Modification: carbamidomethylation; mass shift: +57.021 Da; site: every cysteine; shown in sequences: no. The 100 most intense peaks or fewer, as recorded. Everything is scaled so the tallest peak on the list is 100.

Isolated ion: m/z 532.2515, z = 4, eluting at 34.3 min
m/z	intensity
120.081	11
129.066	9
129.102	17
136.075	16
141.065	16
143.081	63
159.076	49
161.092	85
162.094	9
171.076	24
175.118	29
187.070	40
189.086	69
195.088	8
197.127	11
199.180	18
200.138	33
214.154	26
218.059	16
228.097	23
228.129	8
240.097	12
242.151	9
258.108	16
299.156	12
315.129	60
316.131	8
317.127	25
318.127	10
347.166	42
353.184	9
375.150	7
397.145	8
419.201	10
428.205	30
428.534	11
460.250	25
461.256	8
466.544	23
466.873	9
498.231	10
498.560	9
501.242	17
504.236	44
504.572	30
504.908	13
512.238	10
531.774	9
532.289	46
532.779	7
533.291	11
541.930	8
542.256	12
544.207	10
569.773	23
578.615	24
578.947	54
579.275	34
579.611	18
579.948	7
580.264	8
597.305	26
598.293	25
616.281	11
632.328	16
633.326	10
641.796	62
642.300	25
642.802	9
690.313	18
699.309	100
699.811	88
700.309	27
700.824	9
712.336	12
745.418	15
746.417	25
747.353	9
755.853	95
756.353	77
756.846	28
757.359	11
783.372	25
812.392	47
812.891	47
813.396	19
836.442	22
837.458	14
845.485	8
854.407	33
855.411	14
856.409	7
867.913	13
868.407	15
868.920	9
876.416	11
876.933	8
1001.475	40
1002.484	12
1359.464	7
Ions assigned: 120.08 = imm F, 141.07 = TG-H2O internal, 143.08 = AA internal, 159.08 = TG internal, 161.09 = a2, 162.09 = a2 isotope, 171.08 = b2-H2O, 175.12 = y1, 187.07 = GE internal, 189.09 = b2, 195.09 = GH internal, 214.15 = QI-CO internal, 228.10 = b3-H2O, 240.10 = EQ-H2O internal, 242.15 = QI internal, 258.11 = EQ internal, 299.16 = y5++, 315.13 = GEQ internal, 316.13 = GEQ internal isotope, 347.17 = y3, 375.15 = b4, 397.15 = DSGH internal, 419.20 = y8-NH3++, 428.21 = y12+++, 460.25 = y4, 461.26 = y4 isotope, 466.54 = y13+++, 501.24 = y9++, 504.24 = y14+++, 504.57 = y14+++ isotope, 504.91 = y14+++ 2nd isotope, 541.93 = y15+++, 569.77 = y10++, 597.31 = y5, 616.28 = b6, 641.80 = y12++, 642.30 = y12++ isotope, 642.80 = y12++ 2nd isotope, 690.31 = y13-H2O++, 699.31 = y13++, 699.81 = y13++ isotope, 700.31 = y13++ 2nd isotope, 712.34 = y6, 755.85 = y14++, 756.35 = y14++ isotope, 783.37 = y7, 812.39 = y15++, 812.89 = y15++ isotope, 813.40 = y15++ 2nd isotope, 854.41 = y8, 855.41 = y8 isotope, 856.41 = y8 2nd isotope, 867.91 = y16-NH3++, 876.42 = y16++, 1001.48 = y9, 1002.48 = y9 isotope
Possible identities: {"STGEQIIDSGHFAADHIGDR": "confident, 99%"}
Formula: C89H136N28O33; Precursor error: -2.6 ppm; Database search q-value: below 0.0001; From protein: Spectrin alpha chain (spc-1, Q21408)

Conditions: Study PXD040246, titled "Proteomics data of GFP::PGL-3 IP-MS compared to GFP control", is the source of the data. The sample comes from Caenorhabditis elegans. The sample: material: embryos; treatment: heat stress (26 °C); extract: GFP-Trap immunoprecipitation. Cleavage enzyme: trypsin. Precursors were fragmented using HCD; instrument: Orbitrap Exploris 480.